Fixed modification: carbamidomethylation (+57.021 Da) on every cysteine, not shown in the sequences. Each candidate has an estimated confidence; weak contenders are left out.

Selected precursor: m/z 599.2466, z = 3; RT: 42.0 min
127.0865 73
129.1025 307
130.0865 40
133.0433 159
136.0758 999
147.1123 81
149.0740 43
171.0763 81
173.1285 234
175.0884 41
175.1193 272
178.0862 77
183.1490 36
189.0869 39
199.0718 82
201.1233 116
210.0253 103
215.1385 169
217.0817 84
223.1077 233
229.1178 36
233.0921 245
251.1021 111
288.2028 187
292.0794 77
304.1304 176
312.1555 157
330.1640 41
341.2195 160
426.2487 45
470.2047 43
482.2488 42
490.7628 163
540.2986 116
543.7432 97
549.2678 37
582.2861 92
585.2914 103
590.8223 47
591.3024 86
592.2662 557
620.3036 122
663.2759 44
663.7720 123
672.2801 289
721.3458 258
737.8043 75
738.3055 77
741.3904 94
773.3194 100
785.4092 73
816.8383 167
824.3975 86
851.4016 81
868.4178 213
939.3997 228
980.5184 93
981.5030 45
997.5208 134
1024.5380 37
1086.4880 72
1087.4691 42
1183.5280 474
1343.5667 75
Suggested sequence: YSAMCPFGCHCHLR
Estimated confidence: secure, 99%
Close rivals: -
Modified residues: only the fixed ones; Cleavages seen: 10 of 13; From protein: Biglycan (BGN, P21810); Protein positions: 59-72; Protein's organism: Homo sapiens
What each peak is: imm. Y (136.0758), y9++ (592.2662), y9 (1183.5280), y10++ (672.2801), y1 (175.1193), b2-H2O (233.0921), a2 (223.1077), y7 (939.3997), y2 (288.2028), b3-H2O (304.1304), y13++ (816.8383), imm. C(cam) (133.0433), y10-NH3++ (663.7720), b2 (251.1021), y4 (585.2914), y12++ (773.3194), y8++ (543.7432), internal MC (292.0794), y11++ iso1 (738.3055), y11++ (737.8043), y10 (1343.5667), y8 (1086.4880), y7++ (470.2047)

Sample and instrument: The sample originates from Homo sapiens. Conditions of this sample: material: lung tissue; clinical group: lung adenocarcinoma tumor; method: nanoLC-MS/MS, Q Exactive Plus, data-dependent, label-free. These are HCD spectra.